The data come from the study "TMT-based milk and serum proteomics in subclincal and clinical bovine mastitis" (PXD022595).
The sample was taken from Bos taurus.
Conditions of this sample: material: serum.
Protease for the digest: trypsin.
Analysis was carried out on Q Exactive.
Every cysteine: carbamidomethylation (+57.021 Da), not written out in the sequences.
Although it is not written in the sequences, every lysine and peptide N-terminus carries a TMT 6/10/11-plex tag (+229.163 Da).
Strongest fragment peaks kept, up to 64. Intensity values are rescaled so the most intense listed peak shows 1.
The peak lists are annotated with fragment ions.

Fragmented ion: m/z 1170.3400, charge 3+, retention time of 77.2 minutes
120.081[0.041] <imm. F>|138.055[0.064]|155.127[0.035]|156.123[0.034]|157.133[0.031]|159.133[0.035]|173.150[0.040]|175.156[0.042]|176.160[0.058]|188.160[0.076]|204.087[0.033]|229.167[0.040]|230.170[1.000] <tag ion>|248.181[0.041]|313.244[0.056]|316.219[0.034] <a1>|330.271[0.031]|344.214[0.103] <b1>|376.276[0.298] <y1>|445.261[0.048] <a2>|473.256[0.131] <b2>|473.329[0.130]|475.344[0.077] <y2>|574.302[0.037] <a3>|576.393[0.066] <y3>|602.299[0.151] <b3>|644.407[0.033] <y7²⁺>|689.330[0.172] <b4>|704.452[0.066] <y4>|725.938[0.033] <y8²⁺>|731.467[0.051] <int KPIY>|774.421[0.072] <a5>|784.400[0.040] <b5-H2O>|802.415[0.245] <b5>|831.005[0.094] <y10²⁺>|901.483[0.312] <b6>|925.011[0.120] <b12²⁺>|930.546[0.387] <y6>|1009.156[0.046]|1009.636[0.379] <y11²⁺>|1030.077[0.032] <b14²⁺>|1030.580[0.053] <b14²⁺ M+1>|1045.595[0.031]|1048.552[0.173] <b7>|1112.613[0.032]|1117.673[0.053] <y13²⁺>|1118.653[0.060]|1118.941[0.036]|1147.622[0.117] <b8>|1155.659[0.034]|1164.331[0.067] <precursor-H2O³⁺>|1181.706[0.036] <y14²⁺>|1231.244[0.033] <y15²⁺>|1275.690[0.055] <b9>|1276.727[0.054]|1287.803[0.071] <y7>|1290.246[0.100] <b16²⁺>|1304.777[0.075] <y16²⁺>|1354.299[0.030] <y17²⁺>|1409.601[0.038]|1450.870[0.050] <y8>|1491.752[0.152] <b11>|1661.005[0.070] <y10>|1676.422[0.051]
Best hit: NEESLVFVQTDKPIYKPEQTVK
Estimated confidence: 0.99
Modifications: only the fixed ones; Theoretical neutral mass: 3508.0000 Da; From protein: Alpha-2-macroglobulin (A2M, Q7SIH1); Species: Bos taurus; Measured neutral mass: 3507.998 Da; Residues the ladder does not order: T10-D11, P13-I14, P17-E18